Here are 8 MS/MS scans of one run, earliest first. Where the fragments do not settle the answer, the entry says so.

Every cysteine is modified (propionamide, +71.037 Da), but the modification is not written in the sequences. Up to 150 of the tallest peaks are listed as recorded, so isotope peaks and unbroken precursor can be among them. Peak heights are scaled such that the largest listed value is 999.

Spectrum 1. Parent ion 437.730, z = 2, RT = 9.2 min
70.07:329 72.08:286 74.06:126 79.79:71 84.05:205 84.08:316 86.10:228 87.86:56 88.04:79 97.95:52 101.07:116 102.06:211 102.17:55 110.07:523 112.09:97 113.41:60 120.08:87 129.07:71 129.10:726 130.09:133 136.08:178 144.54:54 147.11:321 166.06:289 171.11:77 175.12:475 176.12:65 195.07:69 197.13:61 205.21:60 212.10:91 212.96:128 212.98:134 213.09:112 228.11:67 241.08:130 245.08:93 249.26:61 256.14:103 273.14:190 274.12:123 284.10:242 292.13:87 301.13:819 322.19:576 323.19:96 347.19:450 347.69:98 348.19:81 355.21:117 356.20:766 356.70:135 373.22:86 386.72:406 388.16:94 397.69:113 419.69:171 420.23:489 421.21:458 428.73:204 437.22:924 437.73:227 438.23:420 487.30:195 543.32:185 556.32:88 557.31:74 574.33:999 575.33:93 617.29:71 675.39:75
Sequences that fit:
  YHSAIQR, less likely, 35%
Interpreted peaks: 84.05 -> imm Q-NH3, 86.10 -> imm L/I, 101.07 -> imm Q, 110.07 -> imm H, 112.09 -> imm R-NH3, 136.08 -> imm Y, 175.12 -> y1, 273.14 -> a2, 301.13 -> b2, 347.19 -> y6-H2O^2, 347.69 -> y6-H2O^2+i, 356.20 -> y6^2, 356.70 -> y6^2+i, 388.16 -> b3, 428.73 -> p-H2O^2, 487.30 -> y4, 556.32 -> y5-H2O, 574.33 -> y5, 575.33 -> y5+i

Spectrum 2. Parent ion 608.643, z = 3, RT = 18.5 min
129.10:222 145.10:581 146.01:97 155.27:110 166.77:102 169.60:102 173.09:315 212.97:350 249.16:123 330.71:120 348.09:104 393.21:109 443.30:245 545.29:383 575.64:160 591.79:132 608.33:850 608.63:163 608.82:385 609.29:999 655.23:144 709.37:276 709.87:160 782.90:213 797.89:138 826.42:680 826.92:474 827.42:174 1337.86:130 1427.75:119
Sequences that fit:
  TASFSESRTDEVAPAKK, highly likely, 90%
Protein match: ATP-citrate synthase (ACLY, Q32PF2)
Interpreted peaks: 129.10 -> y1-H2O, 145.10 -> a2, 173.09 -> b2, 249.16 -> y5-NH3^2, 443.30 -> y4, 709.37 -> y13^2, 709.87 -> y13^2+i, 782.90 -> y14^2, 826.42 -> y15^2, 826.92 -> y15^2+i, 827.42 -> y15^2+2i

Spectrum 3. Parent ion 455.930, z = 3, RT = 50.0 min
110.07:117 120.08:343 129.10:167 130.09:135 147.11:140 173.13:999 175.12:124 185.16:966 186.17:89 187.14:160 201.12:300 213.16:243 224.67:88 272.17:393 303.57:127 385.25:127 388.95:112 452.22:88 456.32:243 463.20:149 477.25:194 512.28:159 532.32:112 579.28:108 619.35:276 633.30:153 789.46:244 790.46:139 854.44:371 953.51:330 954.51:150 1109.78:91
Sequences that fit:
  LVSIVDNLHVEK, highly likely, 90%
Protein match: MYB binding protein 1a (MYBBP1A, E1BKX3)
Interpreted peaks: 110.07 -> imm H, 129.10 -> y1-H2O, 130.09 -> y1-NH3, 147.11 -> y1, 185.16 -> a2, 186.17 -> a2+i, 213.16 -> b2, 477.25 -> y8^2, 512.28 -> y4, 854.44 -> y7, 953.51 -> y8, 954.51 -> y8+i

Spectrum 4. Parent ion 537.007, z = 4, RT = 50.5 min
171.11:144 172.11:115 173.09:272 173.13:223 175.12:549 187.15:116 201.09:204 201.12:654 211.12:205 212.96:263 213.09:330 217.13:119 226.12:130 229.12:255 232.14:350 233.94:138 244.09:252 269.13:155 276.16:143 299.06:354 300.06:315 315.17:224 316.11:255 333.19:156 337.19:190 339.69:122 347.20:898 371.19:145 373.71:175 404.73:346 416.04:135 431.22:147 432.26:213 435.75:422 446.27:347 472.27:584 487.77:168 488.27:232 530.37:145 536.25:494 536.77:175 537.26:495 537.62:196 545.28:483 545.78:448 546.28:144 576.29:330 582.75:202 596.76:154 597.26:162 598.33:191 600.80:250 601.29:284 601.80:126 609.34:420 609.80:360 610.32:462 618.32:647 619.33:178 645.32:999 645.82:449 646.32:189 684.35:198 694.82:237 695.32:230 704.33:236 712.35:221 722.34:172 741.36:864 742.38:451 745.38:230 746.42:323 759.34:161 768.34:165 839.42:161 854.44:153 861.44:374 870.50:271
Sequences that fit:
  LNWAFNM[Oxidation]YDLDGDGKITR, highly likely, 90%
  VADPDHDHTGFLTEYVATR as its M+1 isotope, less likely, 5%
More than one sequence is compatible with the scan.
Protein match: Visinin-like protein 1 (VSNL1, P62763)
Interpreted peaks (best match): 175.12 -> y1, 276.16 -> y2, 373.71 -> y7^2, 431.22 -> y8^2, 487.77 -> y9^2, 545.28 -> y10^2, 545.78 -> y10^2+i, 546.28 -> y10^2+2i, 746.42 -> y7, 861.44 -> y8
Looks chimeric with: ARPFPDGLAEDIDKGEVSAR (4+, m/z 536.52): 333.19 -> y3, 432.26 -> y4, 618.32 -> y6, 684.35 -> b6, 741.36 -> b7

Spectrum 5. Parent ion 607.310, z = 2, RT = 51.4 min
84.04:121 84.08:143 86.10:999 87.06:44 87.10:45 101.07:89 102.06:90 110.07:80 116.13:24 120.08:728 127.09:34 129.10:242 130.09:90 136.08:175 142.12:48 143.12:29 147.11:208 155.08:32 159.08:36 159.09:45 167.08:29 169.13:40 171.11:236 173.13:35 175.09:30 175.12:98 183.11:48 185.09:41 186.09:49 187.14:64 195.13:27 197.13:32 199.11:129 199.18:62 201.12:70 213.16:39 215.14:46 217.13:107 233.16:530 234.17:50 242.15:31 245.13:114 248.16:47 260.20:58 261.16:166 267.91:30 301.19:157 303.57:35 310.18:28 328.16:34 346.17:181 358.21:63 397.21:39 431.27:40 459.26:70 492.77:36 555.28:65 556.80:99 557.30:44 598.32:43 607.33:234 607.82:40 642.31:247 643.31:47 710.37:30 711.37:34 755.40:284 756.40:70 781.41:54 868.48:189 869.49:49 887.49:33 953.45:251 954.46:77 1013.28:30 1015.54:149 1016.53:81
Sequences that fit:
  FLGDASEAYLK, more likely than not, 65%
Interpreted peaks: 84.04 -> imm E-H2O, 84.08 -> imm K-NH3, 86.10 -> imm L/I, 87.10 -> imm L/I+i, 102.06 -> imm E, 120.08 -> imm F, 129.10 -> y1-H2O, 130.09 -> y1-NH3, 136.08 -> imm Y, 143.12 -> internal LG-CO, 147.11 -> y1, 159.08 -> internal AS, 171.11 -> internal LG, 233.16 -> a2, 234.17 -> a2+i, 260.20 -> y2, 261.16 -> b2, 710.37 -> y6, 781.41 -> y7, 953.45 -> y9, 954.46 -> y9+i
Looks chimeric with: TPFLLSGTSYK (2+, m/z 607.33): 199.11 -> b2, 310.18 -> y2, 346.17 -> b3, 397.21 -> y3, 459.26 -> b4, 555.28 -> y5, 642.31 -> y6, 755.40 -> y7, 868.48 -> y8, 1015.54 -> y9

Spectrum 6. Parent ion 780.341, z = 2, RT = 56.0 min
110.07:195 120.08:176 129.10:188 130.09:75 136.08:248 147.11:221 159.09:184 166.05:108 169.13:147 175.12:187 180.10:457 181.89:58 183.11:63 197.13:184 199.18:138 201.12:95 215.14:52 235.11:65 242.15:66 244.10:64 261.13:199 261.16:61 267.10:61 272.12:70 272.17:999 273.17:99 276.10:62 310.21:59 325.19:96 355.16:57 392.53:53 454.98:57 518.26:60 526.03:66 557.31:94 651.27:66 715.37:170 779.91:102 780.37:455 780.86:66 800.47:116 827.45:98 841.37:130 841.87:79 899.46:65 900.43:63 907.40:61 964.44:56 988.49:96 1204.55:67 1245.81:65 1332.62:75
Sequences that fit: none found

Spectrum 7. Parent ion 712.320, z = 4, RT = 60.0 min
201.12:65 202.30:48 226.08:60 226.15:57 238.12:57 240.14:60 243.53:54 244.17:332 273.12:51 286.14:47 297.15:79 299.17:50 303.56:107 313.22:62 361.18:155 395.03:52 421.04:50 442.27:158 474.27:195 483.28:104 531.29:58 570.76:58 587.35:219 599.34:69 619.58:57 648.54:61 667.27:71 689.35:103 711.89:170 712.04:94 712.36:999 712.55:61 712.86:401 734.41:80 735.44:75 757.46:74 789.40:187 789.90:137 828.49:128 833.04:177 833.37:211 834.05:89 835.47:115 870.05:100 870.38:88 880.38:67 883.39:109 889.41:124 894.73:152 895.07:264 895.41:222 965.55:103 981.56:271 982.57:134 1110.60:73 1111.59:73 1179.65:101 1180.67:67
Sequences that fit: not identified

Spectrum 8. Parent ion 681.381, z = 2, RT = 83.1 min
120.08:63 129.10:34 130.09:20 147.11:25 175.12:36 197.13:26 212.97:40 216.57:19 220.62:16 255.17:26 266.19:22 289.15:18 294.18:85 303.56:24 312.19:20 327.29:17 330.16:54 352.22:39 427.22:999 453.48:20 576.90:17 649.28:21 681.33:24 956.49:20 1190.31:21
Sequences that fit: unassigned

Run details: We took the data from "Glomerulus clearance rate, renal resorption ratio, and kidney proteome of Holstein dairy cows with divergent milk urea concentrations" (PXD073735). The sample derives from Bos taurus. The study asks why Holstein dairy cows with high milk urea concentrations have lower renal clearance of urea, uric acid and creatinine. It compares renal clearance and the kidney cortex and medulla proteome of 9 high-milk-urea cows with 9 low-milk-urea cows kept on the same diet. Recorded for this sample: strain: German Holstein; material: kidney cortex and medulla; medium: total mixed ration, 15% crude protein. The protein sample was treated with trypsin for digestion. Measured on Q Exactive HF.